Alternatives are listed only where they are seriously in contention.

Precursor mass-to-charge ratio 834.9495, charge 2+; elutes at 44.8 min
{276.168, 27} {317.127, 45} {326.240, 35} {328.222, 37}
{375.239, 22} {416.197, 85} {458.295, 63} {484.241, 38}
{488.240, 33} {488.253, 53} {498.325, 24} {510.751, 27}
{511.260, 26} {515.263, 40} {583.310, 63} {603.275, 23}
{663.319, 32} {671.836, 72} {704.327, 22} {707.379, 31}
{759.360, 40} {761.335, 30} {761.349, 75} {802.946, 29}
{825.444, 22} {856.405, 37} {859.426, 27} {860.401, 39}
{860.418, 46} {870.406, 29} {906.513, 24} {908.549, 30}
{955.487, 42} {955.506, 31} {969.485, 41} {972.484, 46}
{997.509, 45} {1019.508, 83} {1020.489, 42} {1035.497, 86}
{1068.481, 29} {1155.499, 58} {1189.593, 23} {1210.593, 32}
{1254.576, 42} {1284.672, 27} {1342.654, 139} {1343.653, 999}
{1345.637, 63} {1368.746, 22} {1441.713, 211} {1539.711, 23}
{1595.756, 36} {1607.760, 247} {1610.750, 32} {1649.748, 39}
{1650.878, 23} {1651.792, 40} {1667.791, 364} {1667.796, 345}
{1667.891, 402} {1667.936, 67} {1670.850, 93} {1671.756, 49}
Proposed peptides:
1. LLVPGSELVGTDPN(deam)TR [fairly high, 95%]
Precursor mass error: +6.8 ppm
Share of listed intensity explained: 30%
Bonds covered: 8 of 15
From protein: Type IX secretion system protein PorV domain-containing protein (D1631_08170, A0A3M7LDE2)
Observed mass: 1667.884 Da
Order not fixed by the main ion series: L1-V3, P4-G5, S6-L8, P13-N14, T15-R16
Ions assigned: [(1343.653, "y13+"), (761.349, "y7+"), (583.310, "int(PGSELV)"), (488.253, "y4+"), (860.418, "y8+"), (955.487, "y9-H2O+"), (484.241, "int(PGSEL)"), (326.240, "b3+"), (663.319, "y13-H2O++"), (908.549, "b9+"), (276.168, "y2+"), (603.275, "y5+"), (1189.593, "y11+"), (704.327, "y6+")]

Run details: The sample was taken from Chryseobacterium nematophagum. Conditions of this sample: material: culture supernatant (secreted proteins); genotype: wild type; time: overnight culture; extract: TCA precipitation. The proteins underwent trypsin digestion. For these measurements the instrument was timsTOF HT.